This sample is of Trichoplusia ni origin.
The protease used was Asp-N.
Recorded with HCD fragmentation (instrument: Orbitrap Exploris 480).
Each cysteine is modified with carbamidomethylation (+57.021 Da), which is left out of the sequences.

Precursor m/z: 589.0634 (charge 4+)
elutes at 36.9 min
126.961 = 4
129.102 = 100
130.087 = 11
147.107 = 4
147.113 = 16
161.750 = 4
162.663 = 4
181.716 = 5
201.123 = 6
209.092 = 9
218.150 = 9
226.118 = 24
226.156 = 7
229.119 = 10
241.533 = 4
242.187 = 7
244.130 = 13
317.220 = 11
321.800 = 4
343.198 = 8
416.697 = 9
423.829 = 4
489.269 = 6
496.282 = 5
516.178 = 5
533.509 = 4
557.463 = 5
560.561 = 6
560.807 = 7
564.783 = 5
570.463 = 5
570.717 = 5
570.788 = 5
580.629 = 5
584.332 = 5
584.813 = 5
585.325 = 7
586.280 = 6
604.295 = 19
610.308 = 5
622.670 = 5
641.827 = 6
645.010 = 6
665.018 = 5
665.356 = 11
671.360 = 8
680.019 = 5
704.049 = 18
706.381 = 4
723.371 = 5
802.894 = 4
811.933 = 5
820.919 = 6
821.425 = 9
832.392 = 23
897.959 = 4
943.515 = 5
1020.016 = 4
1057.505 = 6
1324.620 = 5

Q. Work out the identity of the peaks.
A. y1-H2O+ (129.102), b2-H2O+ (226.118), y8+ (832.392), y6+ (604.295), y19+++ (704.049), y1+ (147.113), b2+ (244.130), y3+ (317.220), y1-NH3+ (130.087), int(VE) (229.119), y15++ 13C (821.425), y2+ (218.150), y8++ (416.697), b3+ (343.198), b5+ (585.325), int(KP) (226.156), int(LK) (242.187), y10+ (1057.505), y5+ (489.269), y6-H2O+ (586.280), y12++ (641.827), y15++ (820.919), y2-NH3+ (201.123), int(PMN(deam)GD) (516.178), b8+ (943.515), precursor-NH3++++ (584.813)

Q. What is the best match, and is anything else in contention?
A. {"DKVELKTEKPKPQPMN(deam)GDVAK": "almost certain"}